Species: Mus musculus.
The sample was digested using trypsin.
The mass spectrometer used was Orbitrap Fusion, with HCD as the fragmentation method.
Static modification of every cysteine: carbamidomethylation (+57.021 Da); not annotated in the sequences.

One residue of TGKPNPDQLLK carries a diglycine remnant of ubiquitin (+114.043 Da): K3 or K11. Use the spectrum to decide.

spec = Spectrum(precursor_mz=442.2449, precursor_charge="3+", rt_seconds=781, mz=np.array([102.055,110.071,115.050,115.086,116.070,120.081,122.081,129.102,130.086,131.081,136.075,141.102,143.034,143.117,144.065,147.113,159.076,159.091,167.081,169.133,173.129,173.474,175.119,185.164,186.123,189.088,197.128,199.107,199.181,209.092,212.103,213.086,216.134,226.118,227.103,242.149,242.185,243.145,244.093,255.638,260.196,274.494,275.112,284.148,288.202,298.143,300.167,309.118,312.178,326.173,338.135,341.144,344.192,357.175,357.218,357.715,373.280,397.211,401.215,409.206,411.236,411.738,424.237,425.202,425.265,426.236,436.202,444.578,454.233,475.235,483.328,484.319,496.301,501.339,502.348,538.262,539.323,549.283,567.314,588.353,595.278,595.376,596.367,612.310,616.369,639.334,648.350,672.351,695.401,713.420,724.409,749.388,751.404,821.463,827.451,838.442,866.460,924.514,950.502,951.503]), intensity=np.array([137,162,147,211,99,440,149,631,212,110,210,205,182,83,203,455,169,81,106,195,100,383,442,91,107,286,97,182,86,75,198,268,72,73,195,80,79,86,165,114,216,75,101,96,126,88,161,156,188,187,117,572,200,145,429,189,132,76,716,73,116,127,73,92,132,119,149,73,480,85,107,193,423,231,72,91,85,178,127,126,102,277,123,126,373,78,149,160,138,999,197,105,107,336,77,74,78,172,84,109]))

The site turns out to be K3: TGK(gg)PNPDQLLK. Evidence: y1 at 147.113, b3 at 401.215 and y6 at 713.420. Fits K3. Does not fit K11.

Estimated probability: 0.99
Ions assigned:
- 147.11: y1
- 260.20: y2
- 373.28: y3
- 501.34: y4
- 616.37: y5
- 713.42: y6
- 357.22: y6^2
- 924.51: y8
- 159.08: b2
- 401.22: b3
- 612.31: b5
- 129.10: y1-18
- 130.09: y1-17
- 242.19: y2-18
- 483.33: y4-18
- 484.32: y4-17
- 695.40: y6-18
- 595.28: b5-17
- 298.14: b5-17^2
- 131.08: a2
- 341.14: int PDQ
- 357.18: int DQL
- 567.31: int PDQLL